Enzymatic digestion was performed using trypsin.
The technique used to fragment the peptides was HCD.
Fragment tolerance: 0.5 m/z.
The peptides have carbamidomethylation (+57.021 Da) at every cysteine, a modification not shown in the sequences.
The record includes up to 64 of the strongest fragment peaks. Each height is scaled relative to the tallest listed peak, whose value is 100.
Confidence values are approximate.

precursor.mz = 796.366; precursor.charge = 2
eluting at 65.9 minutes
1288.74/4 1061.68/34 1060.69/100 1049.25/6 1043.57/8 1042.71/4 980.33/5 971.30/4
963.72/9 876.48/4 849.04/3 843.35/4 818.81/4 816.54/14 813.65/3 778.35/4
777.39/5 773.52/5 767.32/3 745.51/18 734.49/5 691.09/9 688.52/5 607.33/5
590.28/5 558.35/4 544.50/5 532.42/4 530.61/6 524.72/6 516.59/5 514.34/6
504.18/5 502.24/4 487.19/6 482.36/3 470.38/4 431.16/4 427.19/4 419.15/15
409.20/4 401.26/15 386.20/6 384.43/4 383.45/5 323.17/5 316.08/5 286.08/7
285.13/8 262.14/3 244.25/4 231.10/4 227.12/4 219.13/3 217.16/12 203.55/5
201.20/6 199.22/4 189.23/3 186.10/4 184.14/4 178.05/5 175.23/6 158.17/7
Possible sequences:
1. DTSDLPFASQEPER: 99%
Formula: C67H102N18O27
Taxon: Deinococcus radiodurans
Measured neutral mass: 1590.717 Da
Stretches of unproven order: D1-T2, S3-D4, S9-E13
Fragment matches:
- 1060.69: y9+
- 1061.68: y9+ iso1
- 745.51: y6+
- 419.15: b4+
- 401.26: y3+ or b4-H2O+
- 816.54: y7+
- 217.16: b2+
- 963.72: y8+
- 1043.57: y9-NH3+
- 158.17: y1-NH3+
- 514.34: b5-H2O+
- 175.23: y1+
- 688.52: y12++
- 199.22: b2-H2O+
- 1042.71: y9-H2O+
- 532.42: b5+
- 189.23: a2+